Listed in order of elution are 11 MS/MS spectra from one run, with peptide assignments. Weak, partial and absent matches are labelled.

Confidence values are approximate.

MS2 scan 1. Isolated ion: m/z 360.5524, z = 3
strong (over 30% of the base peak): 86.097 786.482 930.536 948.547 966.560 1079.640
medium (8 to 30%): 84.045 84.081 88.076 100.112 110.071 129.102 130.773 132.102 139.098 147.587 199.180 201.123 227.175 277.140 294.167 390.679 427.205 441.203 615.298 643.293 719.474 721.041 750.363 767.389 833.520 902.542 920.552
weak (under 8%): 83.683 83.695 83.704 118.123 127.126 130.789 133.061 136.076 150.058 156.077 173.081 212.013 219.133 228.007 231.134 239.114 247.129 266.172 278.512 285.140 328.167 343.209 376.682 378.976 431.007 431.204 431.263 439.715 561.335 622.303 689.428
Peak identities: y1 +L (132.102) | y2 +S (219.133) | y5 +RSV (561.335) | y6 +K (689.428) | y7 +P (786.482) | b2 +RH (294.167) | b2^2 (147.587) | b7^2 (431.263) | b8 +S (948.547) | y2-H2O (201.123) | b2-NH3 (277.140) | b8-H2O (930.536) | a2 (266.172) | a8 (920.552) | precursor (1079.640) | int(RSV) (343.209) | immonium K-NH3 (84.081) | immonium L/I (86.097) | immonium H (110.071)
Assignment: RHPKRSVSL
Match confidence: 99%
Also possible: -
Modifications: none
Precursor mass error: -0.5 ppm
Species: Homo sapiens
Observed mass: 1078.635 Da

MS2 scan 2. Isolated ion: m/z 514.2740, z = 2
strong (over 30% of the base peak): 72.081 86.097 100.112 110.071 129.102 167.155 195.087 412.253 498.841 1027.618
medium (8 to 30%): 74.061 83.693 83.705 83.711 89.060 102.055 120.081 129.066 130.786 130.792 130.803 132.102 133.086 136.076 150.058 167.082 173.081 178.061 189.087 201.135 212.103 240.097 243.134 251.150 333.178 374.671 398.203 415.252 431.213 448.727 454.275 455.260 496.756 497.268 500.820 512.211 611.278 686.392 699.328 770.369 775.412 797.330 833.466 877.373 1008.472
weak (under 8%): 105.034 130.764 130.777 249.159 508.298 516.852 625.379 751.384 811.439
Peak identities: y1 +L (132.102) | y6 (686.392) | y7 +F (833.466) | b2 +GH (195.087) | b8^2 (448.727) | y2-NH3 (243.134) | immonium L/I (86.097) | immonium H (110.071) | immonium F (120.081)
Assignment: GHFQRAAQL
Match confidence: 90%
Also possible: -
Modifications: none
Precursor mass error: -2.4 ppm
Species: Homo sapiens
Observed mass: 1026.533 Da

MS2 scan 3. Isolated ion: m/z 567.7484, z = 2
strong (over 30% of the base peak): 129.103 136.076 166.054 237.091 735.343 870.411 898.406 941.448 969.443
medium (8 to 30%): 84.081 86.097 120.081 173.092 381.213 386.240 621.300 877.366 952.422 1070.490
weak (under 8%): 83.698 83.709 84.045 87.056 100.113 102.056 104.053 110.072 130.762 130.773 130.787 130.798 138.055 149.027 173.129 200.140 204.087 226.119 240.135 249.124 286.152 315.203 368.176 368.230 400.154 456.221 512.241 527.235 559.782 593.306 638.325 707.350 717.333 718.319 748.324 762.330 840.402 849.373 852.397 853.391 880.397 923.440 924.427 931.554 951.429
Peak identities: y1 +M(ox) (166.054) | y2 +A (237.091) | y3 +Y (400.154) | b2 +ER (286.152) | b5 +TSF (621.300) | b6 +N (735.343) | b6^2 (368.176) | b7 +Y (898.406) | b8 +A (969.443) | y2-CH4SO (173.092) | b4-H2O (456.221) | b6-H2O (717.333) | b6-NH3 (718.319) | b7-H2O (880.397) | b8-H2O (951.429) | b8-NH3 (952.422) | a1 (102.056) | a5 (593.306) | a6 (707.350) | a7 (870.411) | a8 (941.448) | immonium E-H2O (84.045) | immonium N (87.056) | immonium M (104.053) | immonium F (120.081) | immonium Y (136.076)
Assignment: ERTSFNYAM(ox)
Match confidence: 99%
Also possible: -
Modifications: oxidation on M9
Precursor mass error: +1.0 ppm
Species: Homo sapiens
Observed mass: 1133.482 Da

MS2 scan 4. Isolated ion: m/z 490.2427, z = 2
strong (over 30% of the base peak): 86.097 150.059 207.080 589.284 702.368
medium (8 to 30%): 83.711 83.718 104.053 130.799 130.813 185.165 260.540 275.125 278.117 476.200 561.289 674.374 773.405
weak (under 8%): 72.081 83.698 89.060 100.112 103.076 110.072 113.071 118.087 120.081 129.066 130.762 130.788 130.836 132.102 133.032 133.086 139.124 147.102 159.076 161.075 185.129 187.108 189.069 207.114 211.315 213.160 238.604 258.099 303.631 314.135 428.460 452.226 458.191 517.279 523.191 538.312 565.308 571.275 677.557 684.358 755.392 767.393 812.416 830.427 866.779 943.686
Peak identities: y1 +M (150.059) | y2 +G (207.080) | y3 +A (278.117) | b2 +HH (275.125) | b4 +SN (476.200) | b4^2 (238.604) | b5 +L (589.284) | b6 +I (702.368) | b7 +A (773.405) | b8 +G (830.427) | y2-H2O (189.069) | b4-H2O (458.191) | b5-H2O (571.275) | b6-H2O (684.358) | b7-H2O (755.392) | b8-H2O (812.416) | a5 (561.289) | a6 (674.374) | int(AG) (129.066) | int(IA) (185.129) | int(HSNL) (452.226) | immonium L/I (86.097) | immonium M (104.053) | immonium H (110.072)
Assignment: HHSNLIAGM
Match confidence: 99%
Also possible: -
Modifications: none
Precursor mass error: +0.3 ppm
Species: Homo sapiens
Observed mass: 978.471 Da

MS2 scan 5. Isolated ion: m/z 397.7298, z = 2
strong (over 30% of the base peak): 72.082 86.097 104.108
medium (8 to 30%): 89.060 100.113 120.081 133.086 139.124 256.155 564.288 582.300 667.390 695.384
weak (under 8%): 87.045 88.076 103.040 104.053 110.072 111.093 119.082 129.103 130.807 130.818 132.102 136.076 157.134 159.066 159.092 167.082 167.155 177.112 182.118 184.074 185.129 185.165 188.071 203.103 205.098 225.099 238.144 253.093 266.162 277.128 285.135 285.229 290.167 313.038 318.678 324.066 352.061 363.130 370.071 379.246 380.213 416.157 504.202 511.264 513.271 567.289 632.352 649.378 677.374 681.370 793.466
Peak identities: y1 +L (132.102) | b2 +KH (266.162) | y2-H2O (185.129) | immonium L/I (86.097) | immonium H (110.072)
Assignment: KHASPAAL
Match confidence: 55%
Also possible: other, 45%
Observed mass: 793.445 Da

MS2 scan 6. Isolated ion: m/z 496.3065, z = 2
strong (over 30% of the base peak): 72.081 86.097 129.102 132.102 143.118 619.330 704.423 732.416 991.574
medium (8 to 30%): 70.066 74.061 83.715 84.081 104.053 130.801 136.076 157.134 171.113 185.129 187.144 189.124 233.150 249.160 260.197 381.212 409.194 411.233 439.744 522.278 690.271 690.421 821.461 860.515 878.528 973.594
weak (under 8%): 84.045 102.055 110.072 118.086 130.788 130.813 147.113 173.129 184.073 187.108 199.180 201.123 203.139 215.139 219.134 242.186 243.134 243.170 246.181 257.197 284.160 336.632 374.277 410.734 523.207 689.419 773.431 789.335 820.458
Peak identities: y1 +L (132.102) | y2 +K (260.197) | b3 +HRD (409.194) | b4 +L (522.278) | b5 +P (619.330) | b6 +I (732.416) | b7 +K (860.515) | y2-H2O (242.186) | y2-NH3 (243.170) | a6 (704.423) | immonium P (70.066) | immonium K-NH3 (84.081) | immonium L/I (86.097) | immonium H (110.072)
Assignment: HRDLPIKL
Match confidence: 99%
Also possible: -
Modifications: none
Precursor mass error: +1.0 ppm
Species: Homo sapiens
Observed mass: 990.598 Da

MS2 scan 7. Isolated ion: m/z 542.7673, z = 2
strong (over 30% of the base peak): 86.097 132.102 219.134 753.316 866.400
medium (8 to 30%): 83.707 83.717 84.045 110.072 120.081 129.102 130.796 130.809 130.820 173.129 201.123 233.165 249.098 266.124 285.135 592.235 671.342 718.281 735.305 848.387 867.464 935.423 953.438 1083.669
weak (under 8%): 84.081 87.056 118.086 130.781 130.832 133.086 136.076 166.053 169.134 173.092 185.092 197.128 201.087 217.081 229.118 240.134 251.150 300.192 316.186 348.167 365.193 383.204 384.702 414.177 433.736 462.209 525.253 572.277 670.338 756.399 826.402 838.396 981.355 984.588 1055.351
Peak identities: y1 +L (132.102) | y2 +S (219.134) | b2 +QH (266.124) | b3 +V (365.193) | b7 (753.316) | b8 +L (866.400) | b9 +S (953.438) | y2-H2O (201.123) | b2-NH3 (249.098) | b3-NH3 (348.167) | b4-H2O (462.209) | b5-NH3 (592.235) | b7-H2O (735.305) | b8-H2O (848.387) | b9-H2O (935.423) | int(ES) (217.081) | immonium E-H2O (84.045) | immonium L/I (86.097) | immonium H (110.072)
Assignment: QHVDESGLSL
Match confidence: 99%
Also possible: -
Modifications: none
Precursor mass error: +0.4 ppm
Species: Homo sapiens
Observed mass: 1083.520 Da

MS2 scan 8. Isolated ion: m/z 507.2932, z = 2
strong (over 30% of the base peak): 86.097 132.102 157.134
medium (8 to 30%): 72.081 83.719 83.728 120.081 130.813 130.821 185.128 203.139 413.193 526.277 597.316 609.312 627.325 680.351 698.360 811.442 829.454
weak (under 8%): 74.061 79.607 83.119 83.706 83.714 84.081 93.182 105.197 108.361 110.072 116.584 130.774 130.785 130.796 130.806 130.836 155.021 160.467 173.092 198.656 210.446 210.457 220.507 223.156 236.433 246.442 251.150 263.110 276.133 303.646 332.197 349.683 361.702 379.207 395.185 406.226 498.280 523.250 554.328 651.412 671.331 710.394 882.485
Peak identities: y1 +L (132.102) | y2 +A (203.139) | y5 +HIT (554.328) | y7 +FQ (829.454) | b2 +AL (185.128) | b3 +F (332.197) | b5 +QH (597.316) | b6 +I (710.394) | b7 +T (811.442) | b7^2 (406.226) | b8 +A (882.485) | a2 (157.134) | precursor-H2O^2 (498.280) | int(TA) (173.092) | int(HI-CO) (223.156) | int(HI) (251.150) | int(FQ) (276.133) | int(QHI) (379.207) | int(FQH) (413.193) | int(LFQH) (526.277) | immonium T (74.061) | immonium L/I (86.097) | immonium H (110.072) | immonium F (120.081)
Assignment: ALFQHITAL
Match confidence: 99%
Also possible: -
Modifications: none
Precursor mass error: +1.3 ppm
Species: Homo sapiens
Observed mass: 1012.572 Da

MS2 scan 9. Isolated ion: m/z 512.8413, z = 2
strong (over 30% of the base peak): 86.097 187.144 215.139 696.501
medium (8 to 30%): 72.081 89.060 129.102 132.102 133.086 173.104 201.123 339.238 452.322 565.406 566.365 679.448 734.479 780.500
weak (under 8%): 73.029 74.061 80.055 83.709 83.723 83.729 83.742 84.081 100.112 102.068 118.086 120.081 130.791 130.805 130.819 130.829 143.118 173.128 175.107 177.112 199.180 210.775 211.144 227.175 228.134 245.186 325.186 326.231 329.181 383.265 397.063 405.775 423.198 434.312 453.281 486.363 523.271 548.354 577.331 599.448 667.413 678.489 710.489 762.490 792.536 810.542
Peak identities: y1 +L (132.102) | y2 +L (245.186) | y4 +KL (486.363) | y5 +L (599.448) | y6 +P (696.501) | y7 +N (810.542) | y7^2 (405.775) | b2 +TL (215.139) | b3 +N (329.181) | b6 +PLK (667.413) | b7 +L (780.500) | y2-H2O (227.175) | b7-H2O (762.490) | a1 (74.061) | a2 (187.144) | int(PL) (211.144) | int(LN) (228.134) | int(LNP) (325.186) | int(PLK) (339.238) | int(PLKL) (452.322) | int(NPLK) (453.281) | int(PLKLL) (565.406) | immonium K-NH3 (84.081) | immonium L/I (86.097)
Assignment: TLNPLKLLL
Match confidence: 99%
Also possible: -
Modifications: none
Precursor mass error: -1.1 ppm
Species: Homo sapiens
Observed mass: 1023.668 Da

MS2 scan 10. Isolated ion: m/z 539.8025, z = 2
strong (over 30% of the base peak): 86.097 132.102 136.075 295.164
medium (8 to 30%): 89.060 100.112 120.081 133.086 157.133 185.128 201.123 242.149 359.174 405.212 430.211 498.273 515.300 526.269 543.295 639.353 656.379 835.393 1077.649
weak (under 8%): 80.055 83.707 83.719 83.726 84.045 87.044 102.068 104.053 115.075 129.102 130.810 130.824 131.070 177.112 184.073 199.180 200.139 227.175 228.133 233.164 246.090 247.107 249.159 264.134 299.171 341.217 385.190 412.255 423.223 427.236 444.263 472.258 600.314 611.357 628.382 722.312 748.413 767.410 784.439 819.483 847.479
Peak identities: y1 +I (132.102) | y2 +Y (295.164) | y3 +Q (423.223) | b2 +AL (185.128) | b4 +MN (430.211) | b5 +L (543.295) | b6 +I (656.379) | b7 +Q (784.439) | y3-H2O (405.212) | b5-NH3 (526.269) | b6-NH3 (639.353) | b7-NH3 (767.410) | a2 (157.133) | a5 (515.300) | a6 (628.382) | int(LI-CO) (199.180) | int(NL-CO) (200.139) | int(LI) (227.175) | int(NL) (228.133) | int(IQ) (242.149) | int(MN) (246.090) | int(NLI) (341.217) | int(LMN) (359.174) | int(LMNL) (472.258) | immonium Q-NH3 (84.045) | immonium L/I (86.097) | immonium M (104.053) | immonium Y (136.075)
Assignment: ALMNLIQYI
Match confidence: 99%
Also possible: -
Modifications: none
Precursor mass error: +1.1 ppm
Species: Homo sapiens
Observed mass: 1077.590 Da

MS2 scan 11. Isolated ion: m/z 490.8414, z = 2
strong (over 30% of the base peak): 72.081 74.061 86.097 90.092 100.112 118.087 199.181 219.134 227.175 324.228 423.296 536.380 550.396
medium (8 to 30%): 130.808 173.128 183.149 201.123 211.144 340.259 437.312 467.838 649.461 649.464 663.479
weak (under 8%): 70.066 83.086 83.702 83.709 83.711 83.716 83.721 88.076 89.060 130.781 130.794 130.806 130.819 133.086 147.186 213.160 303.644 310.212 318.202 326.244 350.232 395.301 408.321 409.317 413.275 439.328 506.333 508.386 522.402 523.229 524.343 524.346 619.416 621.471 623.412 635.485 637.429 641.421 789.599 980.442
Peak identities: y1 +V (118.087) | y2 +T (219.134) | y3 +V (318.202) | y6 +PIL (641.421) | b2 +LL (227.175) | b3 +L (340.259) | b4 +P (437.312) | b5 +I (550.396) | b6 +L (663.479) | y2-H2O (201.123) | y4-H2O (413.275) | y6-H2O (623.412) | a2 (199.181) | a4 (409.317) | a5 (522.402) | a6 (635.485) | int(LP-CO) (183.149) | int(LP) (211.144) | int(LV) (213.160) | int(LLP) (324.228) | int(ILV) (326.244) | int(PILV) (423.296) | int(PILVT) (524.343) | immonium P (70.066) | immonium V (72.081) | immonium T (74.061) | immonium L/I (86.097)
Assignment: LLLPILVTV
Match confidence: 99%
Also possible: -
Modifications: none
Precursor mass error: +0.1 ppm
Species: Homo sapiens
Observed mass: 979.668 Da

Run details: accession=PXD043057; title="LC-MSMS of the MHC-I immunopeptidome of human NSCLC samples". The sample was taken from Homo sapiens. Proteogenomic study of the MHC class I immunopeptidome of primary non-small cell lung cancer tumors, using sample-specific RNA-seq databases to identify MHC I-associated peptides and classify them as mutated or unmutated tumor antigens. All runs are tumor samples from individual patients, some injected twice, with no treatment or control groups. Conditions of this sample: material: lung tumor tissue; clinical group: non-small cell lung carcinoma; extract: MHC class I immunoprecipitation (W6/32), eluted peptides. Take into account that no protease digestion was applied to these peptides. The instrument in this experiment was orbitrap.